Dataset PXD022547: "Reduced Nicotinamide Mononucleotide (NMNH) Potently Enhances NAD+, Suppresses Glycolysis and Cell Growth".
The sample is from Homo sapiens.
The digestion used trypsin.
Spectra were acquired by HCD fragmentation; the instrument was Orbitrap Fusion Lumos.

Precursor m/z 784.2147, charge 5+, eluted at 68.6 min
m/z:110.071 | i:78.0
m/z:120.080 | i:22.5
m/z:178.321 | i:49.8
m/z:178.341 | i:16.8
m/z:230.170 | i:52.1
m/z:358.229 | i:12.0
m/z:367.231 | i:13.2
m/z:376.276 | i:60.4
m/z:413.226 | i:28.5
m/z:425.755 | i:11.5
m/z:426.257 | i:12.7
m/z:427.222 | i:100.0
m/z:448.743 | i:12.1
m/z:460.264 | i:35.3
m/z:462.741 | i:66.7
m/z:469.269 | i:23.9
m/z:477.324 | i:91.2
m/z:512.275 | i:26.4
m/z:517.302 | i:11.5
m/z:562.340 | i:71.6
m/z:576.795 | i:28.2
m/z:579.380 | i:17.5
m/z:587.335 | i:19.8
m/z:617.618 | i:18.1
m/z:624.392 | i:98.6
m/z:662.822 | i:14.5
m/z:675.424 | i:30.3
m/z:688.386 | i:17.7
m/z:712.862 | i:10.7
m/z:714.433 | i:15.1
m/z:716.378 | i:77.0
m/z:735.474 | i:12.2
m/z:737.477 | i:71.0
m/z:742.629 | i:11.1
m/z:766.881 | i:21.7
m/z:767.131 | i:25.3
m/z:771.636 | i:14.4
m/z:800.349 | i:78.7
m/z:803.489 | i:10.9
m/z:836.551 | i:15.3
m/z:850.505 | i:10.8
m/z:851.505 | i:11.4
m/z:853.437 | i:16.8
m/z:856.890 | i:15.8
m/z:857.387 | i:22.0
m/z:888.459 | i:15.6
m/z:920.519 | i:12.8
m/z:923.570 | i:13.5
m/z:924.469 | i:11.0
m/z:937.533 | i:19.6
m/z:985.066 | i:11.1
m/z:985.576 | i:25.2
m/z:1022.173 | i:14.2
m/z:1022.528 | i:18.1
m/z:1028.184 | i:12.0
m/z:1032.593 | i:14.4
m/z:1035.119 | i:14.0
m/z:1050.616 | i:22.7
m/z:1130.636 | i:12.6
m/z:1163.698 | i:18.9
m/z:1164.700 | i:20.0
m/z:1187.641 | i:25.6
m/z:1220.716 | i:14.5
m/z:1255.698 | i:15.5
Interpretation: [TMT6plex]-QQTQ[Deamidated]HAVEGDC[Carbamidomethyl]DIHVLK[TMT6plex]QDGQFSVLFTK[TMT6plex]
Est. probability: 95%
Molecular formula: C164[13C]12H277N42[15N]3O53S; Matched intensity: 57%; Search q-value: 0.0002; Order not shown by the fragments: Q2-T3, G9-D10, C11-D12, H14-F22
Explained peaks: 376.276 y1; 477.324 y2; 624.392 y3; 737.477 y4; 836.551 y5; 923.570 y6; 358.229 b1; 587.335 b3; 716.378 b4; 853.437 b5; 427.222 b5^2; 924.469 b6; 462.741 b6^2; 512.275 b7^2; 576.795 b8^2; 662.822 b10^2; 800.349 b12^2; 856.890 b13^2; 688.386 a4; 714.433 internal LK[TMT6plex]QD; 110.071 immonium H; 120.080 immonium F; 230.170 intact tag; 857.387 b13^2+i